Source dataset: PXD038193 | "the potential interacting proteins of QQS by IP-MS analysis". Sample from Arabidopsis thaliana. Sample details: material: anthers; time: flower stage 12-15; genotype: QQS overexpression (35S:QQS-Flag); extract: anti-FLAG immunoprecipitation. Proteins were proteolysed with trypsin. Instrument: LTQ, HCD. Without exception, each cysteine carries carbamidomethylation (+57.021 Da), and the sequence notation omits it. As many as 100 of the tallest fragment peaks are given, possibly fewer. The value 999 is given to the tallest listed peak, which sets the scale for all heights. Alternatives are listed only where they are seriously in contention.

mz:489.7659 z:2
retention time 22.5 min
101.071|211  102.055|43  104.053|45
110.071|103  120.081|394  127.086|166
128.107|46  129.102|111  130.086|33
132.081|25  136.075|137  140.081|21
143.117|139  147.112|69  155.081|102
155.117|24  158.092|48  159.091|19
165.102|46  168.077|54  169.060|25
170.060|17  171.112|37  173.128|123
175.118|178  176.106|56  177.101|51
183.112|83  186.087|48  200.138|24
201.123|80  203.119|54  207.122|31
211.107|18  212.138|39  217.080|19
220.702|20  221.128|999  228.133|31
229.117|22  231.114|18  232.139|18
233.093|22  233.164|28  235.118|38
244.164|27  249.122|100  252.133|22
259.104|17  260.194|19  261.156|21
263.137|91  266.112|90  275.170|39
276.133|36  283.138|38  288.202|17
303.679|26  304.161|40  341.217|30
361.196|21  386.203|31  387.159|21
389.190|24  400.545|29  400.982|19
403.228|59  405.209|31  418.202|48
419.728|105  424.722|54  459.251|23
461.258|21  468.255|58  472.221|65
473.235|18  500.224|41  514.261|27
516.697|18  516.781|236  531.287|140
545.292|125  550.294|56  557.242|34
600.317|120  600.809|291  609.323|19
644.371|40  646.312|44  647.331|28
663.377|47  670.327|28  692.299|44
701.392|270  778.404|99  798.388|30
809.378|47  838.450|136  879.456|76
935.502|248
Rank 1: VTDLFQGAK, firm, 98%
Modifications: none
Elemental formula: C44H71N11O14
Mass error: -1.0 ppm
Explained intensity: 21%
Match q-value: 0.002
Peptide ends: one end was not made by the enzyme
Fragment annotation: 101.07 immonium Q; 120.08 immonium F; 129.10 y1-H2O; 130.09 y1-NH3; 147.11 y1; 173.13 a2; 183.11 b2-H2O; 200.14 y2-H2O; 201.12 b2; 275.17 y3; 386.20 y4-NH3; 403.23 y4; 550.29 y5; 663.38 y6; 778.40 y7; 879.46 y8